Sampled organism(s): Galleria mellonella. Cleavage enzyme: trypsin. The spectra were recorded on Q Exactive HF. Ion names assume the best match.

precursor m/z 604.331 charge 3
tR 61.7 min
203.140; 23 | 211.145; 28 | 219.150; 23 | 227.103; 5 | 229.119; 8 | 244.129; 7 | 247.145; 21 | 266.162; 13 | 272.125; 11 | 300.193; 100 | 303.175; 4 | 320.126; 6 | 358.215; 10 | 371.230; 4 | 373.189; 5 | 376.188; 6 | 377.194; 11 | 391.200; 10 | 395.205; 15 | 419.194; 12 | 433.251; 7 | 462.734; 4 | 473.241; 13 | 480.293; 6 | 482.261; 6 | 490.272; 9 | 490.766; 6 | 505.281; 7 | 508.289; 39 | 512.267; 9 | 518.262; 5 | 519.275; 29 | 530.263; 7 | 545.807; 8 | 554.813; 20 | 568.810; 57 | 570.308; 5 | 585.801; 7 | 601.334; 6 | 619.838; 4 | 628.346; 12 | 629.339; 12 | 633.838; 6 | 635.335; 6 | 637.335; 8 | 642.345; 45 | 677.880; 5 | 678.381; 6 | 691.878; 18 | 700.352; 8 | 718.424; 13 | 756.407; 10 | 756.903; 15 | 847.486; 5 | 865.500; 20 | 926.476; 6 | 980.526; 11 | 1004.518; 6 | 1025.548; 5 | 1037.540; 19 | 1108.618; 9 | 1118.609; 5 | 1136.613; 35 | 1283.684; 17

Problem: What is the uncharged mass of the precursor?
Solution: The expression (m/z − 1.00728) × 3 evaluates to 1809.971 Da.

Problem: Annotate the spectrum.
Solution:
203.140 y2
300.193 y3
266.162 b2
395.205 b3
508.289 b4
303.175 b5++
718.424 b6
865.500 b7
433.251 b7++
980.526 b8
490.766 b8++
1037.540 b9
519.275 b9++
1136.613 b10
568.810 b10++
1283.684 b11
642.345 b11++
691.878 b12++
756.407 b13++
377.194 b3-H2O
847.486 b7-H2O
1118.609 b10-H2O
633.838 b11-NH3++
480.293 a4
1108.618 a10
211.145 int IP
219.150 int VF-CO
227.103 int EP
229.119 int VE
247.145 int VF
272.125 int N[Deamidated]GV
320.126 int FN[Deamidated]G
358.215 int PLF
371.230 int KEI
376.188 int LFN[Deamidated]
419.194 int FN[Deamidated]GV
473.241 int PLFN[Deamidated]
530.263 int PLFN[Deamidated]G
756.903 b13++ iso1

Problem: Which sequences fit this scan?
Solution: HKEIPLFN[Deamidated]GVFVEPAL
Confidence: confident, 99%
Close rivals: n/a

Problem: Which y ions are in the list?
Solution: y2 and y3.

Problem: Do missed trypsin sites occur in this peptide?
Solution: 1, C-terminal to K2.